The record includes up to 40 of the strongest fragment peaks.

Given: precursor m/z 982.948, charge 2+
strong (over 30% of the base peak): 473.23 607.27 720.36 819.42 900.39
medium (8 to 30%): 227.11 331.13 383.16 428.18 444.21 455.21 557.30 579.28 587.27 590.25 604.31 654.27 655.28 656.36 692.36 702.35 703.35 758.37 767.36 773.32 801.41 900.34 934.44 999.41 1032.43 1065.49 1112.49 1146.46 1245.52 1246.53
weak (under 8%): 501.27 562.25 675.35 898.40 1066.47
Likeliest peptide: YSDQLIVDMPTDNPELD
Conf.: 90%
Mods: none | Theoretical neutral mass: 1963.8721 Da | Intensity explained: 63% | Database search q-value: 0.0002 | Protein match: Receptor-type tyrosine-protein phosphatase zeta (PTPRZ1, P23471) | Taxon: Homo sapiens | Specificity: one end was not made by the enzyme
Ion assignments:
- 900.39: y8
- 607.27: b5
- 720.36: b6
- 473.23: y4
- 819.42: b7
- 1065.49: b9
- 934.44: b8
- 1246.53: y11 M+1
- 1245.52: y11
- 331.13: internal SDQ
- 444.21: internal SDQL
- 590.25: b5-NH3
- 654.27: internal PTDNPE
- 702.35: b6-H2O
- 801.41: b7-H2O
- 692.36: a6
- 455.21: y4-H2O
- 1146.46: y10
- 587.27: y5

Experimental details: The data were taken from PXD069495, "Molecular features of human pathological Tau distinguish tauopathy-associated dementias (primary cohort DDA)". The biological source of the sample is Homo sapiens. Recorded for this sample: material: cerebral cortex; clinical group: Alzheimer disease; extract: sarkosyl-insoluble fraction. Protease: trypsin. These spectra were measured on timsTOF Pro.